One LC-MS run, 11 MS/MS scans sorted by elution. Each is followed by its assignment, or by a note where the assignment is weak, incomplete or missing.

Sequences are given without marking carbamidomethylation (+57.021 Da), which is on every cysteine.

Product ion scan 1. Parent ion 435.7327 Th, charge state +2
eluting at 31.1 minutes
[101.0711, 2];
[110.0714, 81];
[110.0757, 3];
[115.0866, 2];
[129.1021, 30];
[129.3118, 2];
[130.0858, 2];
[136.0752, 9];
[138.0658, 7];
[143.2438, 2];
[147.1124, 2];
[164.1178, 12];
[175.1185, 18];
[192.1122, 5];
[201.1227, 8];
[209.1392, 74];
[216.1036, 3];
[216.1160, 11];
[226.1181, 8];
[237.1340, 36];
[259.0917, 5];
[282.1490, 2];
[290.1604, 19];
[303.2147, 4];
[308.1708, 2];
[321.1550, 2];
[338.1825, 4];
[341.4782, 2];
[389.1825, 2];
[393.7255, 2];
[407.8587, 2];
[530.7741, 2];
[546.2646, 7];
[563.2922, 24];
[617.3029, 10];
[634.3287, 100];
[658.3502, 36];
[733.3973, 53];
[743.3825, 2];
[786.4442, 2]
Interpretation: HVAPQYR (confidence 0.75)
What each peak is: y1 175.1185, y2 338.1825, y4 563.2922, y4^2 282.1490, y5 634.3287, y6 733.3973, b2 237.1340, b3 308.1708, y2-NH3 321.1550, y4-NH3 546.2646, y5-NH3 617.3029, b3-H2O 290.1604, a2 209.1392, internal PQ 226.1181, internal PQY 389.1825, immonium Q 101.0711, immonium H 110.0714, immonium Y 136.0752

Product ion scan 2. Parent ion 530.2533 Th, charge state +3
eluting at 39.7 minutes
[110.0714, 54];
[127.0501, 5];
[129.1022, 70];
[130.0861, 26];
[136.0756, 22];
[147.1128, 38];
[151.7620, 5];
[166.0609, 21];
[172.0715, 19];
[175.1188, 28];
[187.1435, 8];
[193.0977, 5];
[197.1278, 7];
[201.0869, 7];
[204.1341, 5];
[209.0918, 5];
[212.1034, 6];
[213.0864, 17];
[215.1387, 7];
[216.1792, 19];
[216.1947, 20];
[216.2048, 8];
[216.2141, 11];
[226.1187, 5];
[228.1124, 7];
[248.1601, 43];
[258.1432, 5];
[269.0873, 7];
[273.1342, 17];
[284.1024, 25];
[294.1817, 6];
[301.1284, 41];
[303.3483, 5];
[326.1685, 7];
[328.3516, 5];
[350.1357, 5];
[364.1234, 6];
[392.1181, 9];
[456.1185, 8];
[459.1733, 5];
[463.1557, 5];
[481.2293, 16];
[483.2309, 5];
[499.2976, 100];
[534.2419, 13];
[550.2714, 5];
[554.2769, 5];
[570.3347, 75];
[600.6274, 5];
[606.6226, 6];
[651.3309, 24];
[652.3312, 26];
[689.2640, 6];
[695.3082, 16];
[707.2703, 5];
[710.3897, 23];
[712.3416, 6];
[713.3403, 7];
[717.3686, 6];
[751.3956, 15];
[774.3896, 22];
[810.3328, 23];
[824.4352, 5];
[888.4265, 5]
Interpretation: none found

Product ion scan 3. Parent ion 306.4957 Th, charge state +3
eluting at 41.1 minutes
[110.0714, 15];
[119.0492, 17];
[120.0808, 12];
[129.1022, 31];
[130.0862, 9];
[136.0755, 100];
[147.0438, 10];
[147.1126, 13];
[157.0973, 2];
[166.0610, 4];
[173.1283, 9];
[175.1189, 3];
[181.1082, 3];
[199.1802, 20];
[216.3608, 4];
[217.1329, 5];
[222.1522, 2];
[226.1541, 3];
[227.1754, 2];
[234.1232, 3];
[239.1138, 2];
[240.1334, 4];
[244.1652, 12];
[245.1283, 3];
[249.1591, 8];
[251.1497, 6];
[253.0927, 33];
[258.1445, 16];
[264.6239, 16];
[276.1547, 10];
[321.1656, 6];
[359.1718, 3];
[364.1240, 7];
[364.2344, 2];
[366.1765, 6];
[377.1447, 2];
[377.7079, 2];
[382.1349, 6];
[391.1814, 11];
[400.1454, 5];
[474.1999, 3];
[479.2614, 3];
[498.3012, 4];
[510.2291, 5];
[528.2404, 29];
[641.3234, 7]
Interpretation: YLIHDEK (confidence 0.99)
Modifications: none | Order not fixed by the main ion series: none
What each peak is: y1 147.1126, y2 276.1547, y3 391.1814, y4 528.2404, y4^2 264.6239, y5 641.3234, y5^2 321.1656, y6^2 377.7079, y1-H2O 129.1022, y1-NH3 130.0862, y2-H2O 258.1445, y4-H2O 510.2291, a2 249.1591, internal LI-CO 199.1802, internal LI 227.1754, internal IH 251.1497, internal HD 253.0927, internal HDE-H2O 364.1240, internal LIH 364.2344, internal IHD 366.1765, internal HDE 382.1349, internal LIHD 479.2614, immonium H 110.0714, immonium Y 136.0755

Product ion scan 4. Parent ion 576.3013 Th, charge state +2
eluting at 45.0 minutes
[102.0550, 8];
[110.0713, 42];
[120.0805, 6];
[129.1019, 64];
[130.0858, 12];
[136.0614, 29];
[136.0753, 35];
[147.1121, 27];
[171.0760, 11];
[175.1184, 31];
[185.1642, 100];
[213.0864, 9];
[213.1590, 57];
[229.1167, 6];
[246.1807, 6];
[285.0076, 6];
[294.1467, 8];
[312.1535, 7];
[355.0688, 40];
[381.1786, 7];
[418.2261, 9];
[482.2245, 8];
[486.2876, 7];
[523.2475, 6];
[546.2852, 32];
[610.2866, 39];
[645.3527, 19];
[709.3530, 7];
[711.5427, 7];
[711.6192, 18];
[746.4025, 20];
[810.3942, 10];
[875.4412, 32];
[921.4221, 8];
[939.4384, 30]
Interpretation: no confident match

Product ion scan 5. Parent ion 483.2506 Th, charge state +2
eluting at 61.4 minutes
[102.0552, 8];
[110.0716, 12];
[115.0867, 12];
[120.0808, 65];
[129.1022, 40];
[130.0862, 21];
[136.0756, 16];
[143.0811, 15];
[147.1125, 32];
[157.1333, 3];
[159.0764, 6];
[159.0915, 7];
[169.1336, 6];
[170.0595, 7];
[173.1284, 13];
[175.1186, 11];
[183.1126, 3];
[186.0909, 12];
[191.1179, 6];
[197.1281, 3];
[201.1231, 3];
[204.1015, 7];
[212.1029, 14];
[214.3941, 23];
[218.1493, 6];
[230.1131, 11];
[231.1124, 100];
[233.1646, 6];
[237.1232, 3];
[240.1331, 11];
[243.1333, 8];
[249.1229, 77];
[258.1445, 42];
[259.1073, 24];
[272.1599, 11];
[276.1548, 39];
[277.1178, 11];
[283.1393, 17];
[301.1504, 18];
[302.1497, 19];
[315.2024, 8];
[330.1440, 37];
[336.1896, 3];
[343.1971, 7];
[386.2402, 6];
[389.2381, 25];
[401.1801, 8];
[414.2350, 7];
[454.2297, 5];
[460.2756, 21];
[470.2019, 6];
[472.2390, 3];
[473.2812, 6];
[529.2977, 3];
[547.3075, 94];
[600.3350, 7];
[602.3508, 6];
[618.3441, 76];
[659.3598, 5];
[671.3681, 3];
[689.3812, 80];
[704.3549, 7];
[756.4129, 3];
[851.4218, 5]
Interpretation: EFAASAIEK (confidence 0.99)
Modifications: none | Order not fixed by the main ion series: E1-F2
What each peak is: y1 147.1125, y2 276.1548, y3 389.2381, y4 460.2756, y5 547.3075, y6 618.3441, y7 689.3812, b2 277.1178, y1-H2O 129.1022, y1-NH3 130.0862, y2-H2O 258.1445, y5-H2O 529.2977, y6-H2O 600.3350, y7-H2O 671.3681, y7-H2O^2 336.1896, b2-H2O 259.1073, b3-H2O 330.1440, b4-H2O 401.1801, a1 102.0552, a2 249.1229, internal AA-CO 115.0867, internal AA 143.0811, internal AS 159.0764, internal AAS-H2O 212.1029, internal AAS 230.1131, internal IE 243.1333, internal SAI 272.1599, internal AASA 301.1504, internal ASAI 343.1971, immonium F 120.0808

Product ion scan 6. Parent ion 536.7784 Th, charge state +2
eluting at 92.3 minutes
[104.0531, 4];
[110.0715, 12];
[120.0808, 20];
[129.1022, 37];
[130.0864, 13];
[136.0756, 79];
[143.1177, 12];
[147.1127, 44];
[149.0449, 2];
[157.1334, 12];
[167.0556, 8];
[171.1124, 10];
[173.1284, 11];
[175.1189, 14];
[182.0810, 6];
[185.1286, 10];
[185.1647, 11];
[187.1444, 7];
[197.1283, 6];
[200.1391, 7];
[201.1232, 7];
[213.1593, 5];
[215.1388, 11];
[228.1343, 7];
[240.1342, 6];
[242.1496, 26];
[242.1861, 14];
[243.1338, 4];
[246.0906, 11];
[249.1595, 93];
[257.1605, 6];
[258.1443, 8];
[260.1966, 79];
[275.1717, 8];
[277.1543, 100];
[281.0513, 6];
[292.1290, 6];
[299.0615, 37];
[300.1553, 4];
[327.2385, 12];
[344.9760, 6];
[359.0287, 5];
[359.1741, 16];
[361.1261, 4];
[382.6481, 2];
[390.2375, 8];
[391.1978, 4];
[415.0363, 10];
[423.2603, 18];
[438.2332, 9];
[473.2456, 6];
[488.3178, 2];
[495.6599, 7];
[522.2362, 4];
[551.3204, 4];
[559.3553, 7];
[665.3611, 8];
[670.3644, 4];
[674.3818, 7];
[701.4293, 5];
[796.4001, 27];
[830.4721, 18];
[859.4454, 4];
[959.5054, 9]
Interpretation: YIMNLYQK (confidence 0.95)
Modifications: none | Order not fixed by the main ion series: Y1-I2
What each peak is: y1 147.1127, y2 275.1717, y3 438.2332, y4 551.3204, y5 665.3611, y6 796.4001, b2 277.1543, b4 522.2362, y1-H2O 129.1022, y1-NH3 130.0864, y2-H2O 257.1605, y2-NH3 258.1443, a2 249.1595, internal NL-CO 200.1391, internal NL 228.1343, internal MN 246.0906, internal YQ 292.1290, internal IMN 359.1741, internal NLY 391.1978, immonium M 104.0531, immonium Y 136.0756

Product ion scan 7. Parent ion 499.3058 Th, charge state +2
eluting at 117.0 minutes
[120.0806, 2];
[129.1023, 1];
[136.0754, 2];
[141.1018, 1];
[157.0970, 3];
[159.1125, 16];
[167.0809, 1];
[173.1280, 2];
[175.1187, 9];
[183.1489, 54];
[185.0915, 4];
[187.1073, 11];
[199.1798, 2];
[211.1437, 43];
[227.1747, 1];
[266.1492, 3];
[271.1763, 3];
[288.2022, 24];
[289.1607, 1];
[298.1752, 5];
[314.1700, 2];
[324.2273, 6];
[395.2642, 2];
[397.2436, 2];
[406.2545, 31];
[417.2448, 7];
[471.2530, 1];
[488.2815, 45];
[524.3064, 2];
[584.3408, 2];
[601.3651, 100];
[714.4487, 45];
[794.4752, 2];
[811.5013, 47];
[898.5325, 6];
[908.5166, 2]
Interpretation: VSPLIAELR (confidence 0.99)
Modifications: none | Order not fixed by the main ion series: none
What each peak is: y1 175.1187, y2 288.2022, y3 417.2448, y4 488.2815, y5 601.3651, y6 714.4487, y7 811.5013, y7^2 406.2545, y8 898.5325, b2 187.1073, b4 397.2436, y2-NH3 271.1763, y4-NH3 471.2530, y5-NH3 584.3408, y7-NH3 794.4752, b3-H2O 266.1492, a2 159.1125, internal SP-CO 157.0970, internal SP-H2O 167.0809, internal PL-CO 183.1489, internal SP 185.0915, internal LI-CO 199.1798, internal PL 211.1437, internal LI 227.1747, internal SPL 298.1752, internal IAE 314.1700, internal PLI 324.2273, internal PLIA 395.2642, internal PLIAE 524.3064

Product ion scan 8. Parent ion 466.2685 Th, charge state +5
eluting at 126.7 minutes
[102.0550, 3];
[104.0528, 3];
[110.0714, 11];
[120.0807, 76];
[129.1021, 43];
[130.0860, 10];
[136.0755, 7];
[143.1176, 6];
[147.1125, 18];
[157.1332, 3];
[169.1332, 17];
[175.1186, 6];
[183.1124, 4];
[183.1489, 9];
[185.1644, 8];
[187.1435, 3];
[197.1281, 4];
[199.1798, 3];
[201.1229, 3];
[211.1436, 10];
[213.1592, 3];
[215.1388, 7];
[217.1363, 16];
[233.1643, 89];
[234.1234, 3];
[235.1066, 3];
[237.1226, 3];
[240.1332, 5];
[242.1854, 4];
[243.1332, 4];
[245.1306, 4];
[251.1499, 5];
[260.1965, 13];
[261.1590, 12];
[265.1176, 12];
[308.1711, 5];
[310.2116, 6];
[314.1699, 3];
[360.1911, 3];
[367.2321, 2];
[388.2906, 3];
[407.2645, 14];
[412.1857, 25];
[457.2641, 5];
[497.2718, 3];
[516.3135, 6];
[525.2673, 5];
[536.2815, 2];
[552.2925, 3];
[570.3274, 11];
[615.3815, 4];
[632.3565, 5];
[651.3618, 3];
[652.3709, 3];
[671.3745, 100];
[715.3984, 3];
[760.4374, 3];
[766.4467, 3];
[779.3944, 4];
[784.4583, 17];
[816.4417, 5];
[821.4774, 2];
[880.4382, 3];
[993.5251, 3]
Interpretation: unassigned
Several fragments fit a peptide of similar m/z: LMIHGLVEKPIVLTM(+15.99)DELKK [z=5] - y1 147.1125, b2 245.1306, y3 388.2906, b5 552.2925, y6 779.3944, y7 880.4382, y8 993.5251

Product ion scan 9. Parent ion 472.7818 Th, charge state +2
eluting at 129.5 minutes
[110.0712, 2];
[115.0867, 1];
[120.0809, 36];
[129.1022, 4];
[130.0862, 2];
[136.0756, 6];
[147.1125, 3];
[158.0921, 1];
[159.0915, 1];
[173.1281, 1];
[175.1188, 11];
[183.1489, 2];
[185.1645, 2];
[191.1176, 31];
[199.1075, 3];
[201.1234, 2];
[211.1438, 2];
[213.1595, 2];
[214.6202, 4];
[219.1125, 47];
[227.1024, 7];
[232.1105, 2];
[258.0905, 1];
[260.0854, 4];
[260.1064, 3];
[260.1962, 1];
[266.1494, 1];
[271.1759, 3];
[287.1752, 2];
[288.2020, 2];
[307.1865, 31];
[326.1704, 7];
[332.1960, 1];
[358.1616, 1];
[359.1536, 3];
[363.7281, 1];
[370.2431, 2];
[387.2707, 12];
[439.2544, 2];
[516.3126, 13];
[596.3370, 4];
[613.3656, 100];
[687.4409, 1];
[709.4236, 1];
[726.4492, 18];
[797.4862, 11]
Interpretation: FALPEVIR (confidence 0.50); or FALPEVLR (confidence 0.50)
What each peak is for the leading candidate: y1 175.1188, y2 288.2020, y3 387.2707, y4 516.3126, y5 613.3656, y5^2 307.1865, y6 726.4492, y6^2 363.7281, y7 797.4862, b2 219.1125, b3 332.1960, y1-NH3 158.0921, y2-NH3 271.1759, y3-NH3 370.2431, y5-NH3 596.3370, y6-NH3 709.4236, a2 191.1176, internal LP-CO 183.1489, internal VI-CO 185.1645, internal PE-CO 199.1075, internal LP 211.1438, internal VI 213.1595, internal PE 227.1024, internal PEV 326.1704, internal LPEV 439.2544, immonium F 120.0809

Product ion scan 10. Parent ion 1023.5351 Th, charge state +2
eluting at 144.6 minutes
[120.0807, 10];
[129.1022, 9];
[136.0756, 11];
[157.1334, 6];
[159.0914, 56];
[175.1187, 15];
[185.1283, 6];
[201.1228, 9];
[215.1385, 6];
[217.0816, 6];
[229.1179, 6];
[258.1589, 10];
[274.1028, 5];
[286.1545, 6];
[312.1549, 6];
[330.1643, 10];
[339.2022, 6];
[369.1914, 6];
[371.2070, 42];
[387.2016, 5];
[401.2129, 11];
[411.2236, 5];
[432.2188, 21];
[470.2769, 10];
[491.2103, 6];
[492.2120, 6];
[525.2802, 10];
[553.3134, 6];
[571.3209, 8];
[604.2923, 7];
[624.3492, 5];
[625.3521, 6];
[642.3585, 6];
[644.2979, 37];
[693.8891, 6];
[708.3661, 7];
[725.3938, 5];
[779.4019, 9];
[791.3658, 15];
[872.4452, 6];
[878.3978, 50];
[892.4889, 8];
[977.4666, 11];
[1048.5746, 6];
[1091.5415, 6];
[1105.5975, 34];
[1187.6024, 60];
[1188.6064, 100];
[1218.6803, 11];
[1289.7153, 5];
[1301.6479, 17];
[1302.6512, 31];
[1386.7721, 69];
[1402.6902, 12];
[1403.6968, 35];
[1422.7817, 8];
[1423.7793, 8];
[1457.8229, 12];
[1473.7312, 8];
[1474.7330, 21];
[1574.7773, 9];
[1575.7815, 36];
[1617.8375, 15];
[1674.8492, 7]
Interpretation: IDTVCAPALGGVLAGYELAR (confidence 0.99)
Modifications: only the fixed ones | Order not fixed by the main ion series: I1-D2, C5-A6, G11-V12, G15-A19
What each peak is: y1 175.1187, y6 708.3661, y7 779.4019, y8 892.4889, y10 1048.5746, y11 1105.5975, y12 1218.6803, y13 1289.7153, y14 1386.7721, y14^2 693.8891, y16 1617.8375, b2 229.1179, b3 330.1643, b3-H2O 312.1549, b4-H2O 411.2236, a2 201.1228, internal PALG 339.2022, immonium Y 136.0756
Probable co-eluting peptide: ALWVTATNPLVSFPDQER [z=2] - b2 185.1283, b3 371.2070, y3 432.2188, b4 470.2769, b5 571.3209, b6 642.3585, y5 644.2979, y6 791.3658, y7 878.3978, y8 977.4666, y10 1187.6024, y11 1301.6479, y12 1402.6902, y13 1473.7312, y14 1574.7773

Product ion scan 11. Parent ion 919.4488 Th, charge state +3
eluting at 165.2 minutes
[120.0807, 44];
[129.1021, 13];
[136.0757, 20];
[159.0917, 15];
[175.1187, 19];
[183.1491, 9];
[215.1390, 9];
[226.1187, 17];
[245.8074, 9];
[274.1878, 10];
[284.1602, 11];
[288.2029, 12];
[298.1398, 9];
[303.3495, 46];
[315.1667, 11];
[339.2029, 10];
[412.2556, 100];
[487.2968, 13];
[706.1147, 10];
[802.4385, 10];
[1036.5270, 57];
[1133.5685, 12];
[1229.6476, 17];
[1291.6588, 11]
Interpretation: unassigned

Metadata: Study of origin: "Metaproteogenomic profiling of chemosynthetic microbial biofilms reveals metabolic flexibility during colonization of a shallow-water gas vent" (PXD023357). Metaproteogenomic study of filamentous chemosynthetic microbial biofilms at a shallow-water CO2/H2S gas vent, comparing a young biofilm (grown 4 days on glass slides) with an established filament community on rocks. One sample of each stage was analysed by label-free metaproteomics, with metagenomes used for protein identification. The sample: organism: microbial mat metagenome (Epsilon- and Gammaproteobacteria); material: filamentous microbial biofilm; setting: shallow-water marine gas vent, about 3 m depth; extract: total protein, Laemmli buffer and urea, in-gel trypsin digest; method: label-free nanoLC-MS/MS, C18, Q Exactive HF, data-dependent acquisition. Protein cleavage by trypsin.